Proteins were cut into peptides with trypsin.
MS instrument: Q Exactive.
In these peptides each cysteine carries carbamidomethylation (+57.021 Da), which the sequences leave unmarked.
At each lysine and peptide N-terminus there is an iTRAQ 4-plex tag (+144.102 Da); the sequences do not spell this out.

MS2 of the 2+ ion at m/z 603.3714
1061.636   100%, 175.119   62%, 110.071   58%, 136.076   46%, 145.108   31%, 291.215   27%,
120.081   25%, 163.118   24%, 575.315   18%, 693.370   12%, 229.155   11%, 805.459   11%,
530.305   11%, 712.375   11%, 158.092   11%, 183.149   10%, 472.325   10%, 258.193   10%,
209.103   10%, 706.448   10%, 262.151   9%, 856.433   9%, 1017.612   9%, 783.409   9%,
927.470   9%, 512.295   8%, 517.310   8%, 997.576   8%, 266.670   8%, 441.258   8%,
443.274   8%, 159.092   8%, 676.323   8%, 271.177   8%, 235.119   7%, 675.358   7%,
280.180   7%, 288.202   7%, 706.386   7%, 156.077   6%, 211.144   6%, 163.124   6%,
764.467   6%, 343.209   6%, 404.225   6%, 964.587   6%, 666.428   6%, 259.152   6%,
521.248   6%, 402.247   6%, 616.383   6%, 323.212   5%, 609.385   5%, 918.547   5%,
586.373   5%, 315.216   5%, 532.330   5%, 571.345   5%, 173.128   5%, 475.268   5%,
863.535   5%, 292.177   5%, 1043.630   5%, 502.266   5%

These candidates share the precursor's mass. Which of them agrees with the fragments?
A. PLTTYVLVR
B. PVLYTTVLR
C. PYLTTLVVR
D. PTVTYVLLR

PTVTYVLLR (D). Matches among the b and y ions: 2 for A, 4 for B, 2 for C and 9 for D.

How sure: 99%
Ion assignments:
- y1, 175.119
- imm. Y, 136.076
- intact tag, 145.108
- b6, 805.459
- y1-NH3, 158.092
- y2-NH3, 271.177
- y2, 288.202
- b5, 706.386
- y6, 764.467
- b2, 343.209
- y8, 964.587
- b7, 918.547
- a2, 315.216
- y7, 863.535